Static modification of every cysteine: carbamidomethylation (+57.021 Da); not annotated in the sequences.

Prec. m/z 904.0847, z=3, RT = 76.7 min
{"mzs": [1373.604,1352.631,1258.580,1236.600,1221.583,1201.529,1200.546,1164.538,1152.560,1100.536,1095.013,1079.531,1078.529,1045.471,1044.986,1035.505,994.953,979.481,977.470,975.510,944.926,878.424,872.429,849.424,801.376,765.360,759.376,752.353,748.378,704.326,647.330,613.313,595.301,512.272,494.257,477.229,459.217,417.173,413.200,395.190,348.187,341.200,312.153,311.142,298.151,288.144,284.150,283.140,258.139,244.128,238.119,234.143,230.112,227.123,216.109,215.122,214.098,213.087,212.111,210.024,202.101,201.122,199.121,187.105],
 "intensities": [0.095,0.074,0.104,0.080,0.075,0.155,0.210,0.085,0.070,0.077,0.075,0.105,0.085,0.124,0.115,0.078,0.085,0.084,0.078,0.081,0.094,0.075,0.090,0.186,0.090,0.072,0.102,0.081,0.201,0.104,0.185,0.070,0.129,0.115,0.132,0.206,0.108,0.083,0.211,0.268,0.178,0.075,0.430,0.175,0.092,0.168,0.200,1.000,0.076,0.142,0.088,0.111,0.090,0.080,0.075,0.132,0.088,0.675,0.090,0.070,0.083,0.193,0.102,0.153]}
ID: YFPDVTVTWEVDGTTQTTGIENSK and a sodium ion in place of a proton (+21.982 Da), position not fixed by the fragments [90%]
Neutral mass: 2709.232 Da
Matched peaks:
* 283.140 = a2
* 312.153 = PDV internal
* 413.200 = PDVT internal
* 1200.546 = y22^2
* 477.229 = y4
* 748.378 = y7
* 849.424 = y8
* 647.330 = y6
* 348.187 = y3
* 311.142 = b2
* 512.272 = PDVTV internal
* 1044.986 = y19^2
* 234.143 = y2
* 459.217 = y4-H2O
* 1079.531 = y10 13C
* 1373.604 = y13
* 944.926 = y17^2
* 801.376 = y15^2
* 230.112 = y4-H2O^2
* 1078.529 = y10
* 417.173 = TWE internal
* 1236.600 = y12
* 977.470 = y9
* 613.313 = PDVTVT internal

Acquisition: Organism(s): Mus musculus. Sample conditions: extract: anti-Kv1.2 immunoprecipitate (CHAPS-solubilised). Digestion was done with trypsin. Tandem mass spectra were obtained on Q Exactive.